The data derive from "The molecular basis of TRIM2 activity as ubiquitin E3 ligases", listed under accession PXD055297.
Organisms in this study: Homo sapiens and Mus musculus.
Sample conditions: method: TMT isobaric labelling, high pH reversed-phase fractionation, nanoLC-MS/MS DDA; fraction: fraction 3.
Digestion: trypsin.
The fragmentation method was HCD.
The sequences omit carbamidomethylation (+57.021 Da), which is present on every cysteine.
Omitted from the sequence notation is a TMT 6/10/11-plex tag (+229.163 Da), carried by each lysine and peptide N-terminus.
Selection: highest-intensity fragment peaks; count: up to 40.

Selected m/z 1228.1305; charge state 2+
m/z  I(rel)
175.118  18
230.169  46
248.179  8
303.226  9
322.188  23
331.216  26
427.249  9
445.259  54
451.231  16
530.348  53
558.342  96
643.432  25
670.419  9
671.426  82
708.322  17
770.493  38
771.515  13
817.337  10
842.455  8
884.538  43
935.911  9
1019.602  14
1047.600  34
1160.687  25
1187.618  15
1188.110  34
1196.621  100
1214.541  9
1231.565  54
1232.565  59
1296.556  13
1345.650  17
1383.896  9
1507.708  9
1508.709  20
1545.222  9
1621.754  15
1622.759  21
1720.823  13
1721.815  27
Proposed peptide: TNLIVNYLPQNM(ox)TQEEFR
Reliability: 0.99
Explained intensity: 72%
Cleavages seen: 12 of 17
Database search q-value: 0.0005
Observed mass: 2454.246 Da
Fragment ions: 175.118 is y1 | 230.169 is whole tag | 303.226 is a1 | 322.188 is y2 | 331.216 is b1 | 427.249 is b2-H2O | 445.259 is b2 | 451.231 is y3 | 530.348 is a3 | 558.342 is b3 | 643.432 is a4 | 671.426 is b4 | 708.322 is y5 | 770.493 is b5 | 884.538 is b6 | 1019.602 is a7 | 1047.600 is b7 | 1160.687 is b8 | 1231.565 is y10-CH4SO | 1232.565 is y10-CH4SO M+1 | 1507.708 is y12-CH4SO | 1621.754 is y13-CH4SO | 1622.759 is y13-CH4SO M+1 | 1720.823 is y14-CH4SO